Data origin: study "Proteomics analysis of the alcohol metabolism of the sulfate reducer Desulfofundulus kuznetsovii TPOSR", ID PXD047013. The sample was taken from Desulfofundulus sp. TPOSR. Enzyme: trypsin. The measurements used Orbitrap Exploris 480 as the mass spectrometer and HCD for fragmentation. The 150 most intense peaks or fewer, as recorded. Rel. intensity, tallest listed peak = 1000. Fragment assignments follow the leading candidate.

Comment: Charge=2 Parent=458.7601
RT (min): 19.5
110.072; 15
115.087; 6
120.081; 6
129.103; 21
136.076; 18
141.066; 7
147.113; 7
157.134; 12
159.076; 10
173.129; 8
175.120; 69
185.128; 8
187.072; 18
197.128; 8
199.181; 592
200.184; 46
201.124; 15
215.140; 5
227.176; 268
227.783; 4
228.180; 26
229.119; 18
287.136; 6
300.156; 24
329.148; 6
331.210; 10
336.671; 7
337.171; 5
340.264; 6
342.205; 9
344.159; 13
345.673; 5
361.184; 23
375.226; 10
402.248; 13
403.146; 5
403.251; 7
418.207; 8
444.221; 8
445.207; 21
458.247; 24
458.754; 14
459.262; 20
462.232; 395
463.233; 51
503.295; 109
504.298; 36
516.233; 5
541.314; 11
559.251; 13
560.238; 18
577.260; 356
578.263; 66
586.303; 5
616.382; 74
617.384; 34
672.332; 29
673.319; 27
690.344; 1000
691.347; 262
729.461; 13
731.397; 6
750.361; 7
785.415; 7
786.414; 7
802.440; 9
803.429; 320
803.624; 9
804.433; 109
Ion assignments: int(TG-H2O) (141.066), int(TG) (159.076), y1 (175.120), int(GE) (187.072), a2 (199.181), a2 M+1 (200.184), int(LD-CO) (201.124), b2 (227.176), b2 M+1 (228.180), int(LD) (229.119), y2-NH3 (287.136), y6-H2O(2+) (336.671), y6-H2O(2+) M+1 (337.171), b3 (340.264), int(LLD) (342.205), y3-NH3 (344.159), y6(2+) (345.673), y3 (361.184), int(DTGE) (403.146), y4-H2O (444.221), y4-NH3 (445.207), y4 (462.232), y4 M+1 (463.233), y5-H2O (559.251), y5-NH3 (560.238), y5 (577.260), y5 M+1 (578.263), y6-H2O (672.332), y6-NH3 (673.319), y6 (690.344), y6 M+1 (691.347), y7-H2O (785.415), y7-H2O M+1 (786.414), y7 (803.429), y7 M+1 (804.433)
Suggested sequence: ILLDTGER
Posterior probability: 0.99
Molecular formula: C39H69N11O14; Theoretical neutral mass: 915.5025 Da; Error: +3.4 ppm; Intensity explained: 87%; Bond coverage: 6 of 7; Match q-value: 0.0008; Source protein: 7,8-dihydropterin-6-yl-methyl-4-(Beta-D-ribofuranosyl)aminobenzene 5'-phosphate synthase (SAMN02745219_02672, A0A1M6JQZ3); Location: 35-42; Measured neutral mass: 915.506 Da; Residues whose order the peaks leave open: G6-E7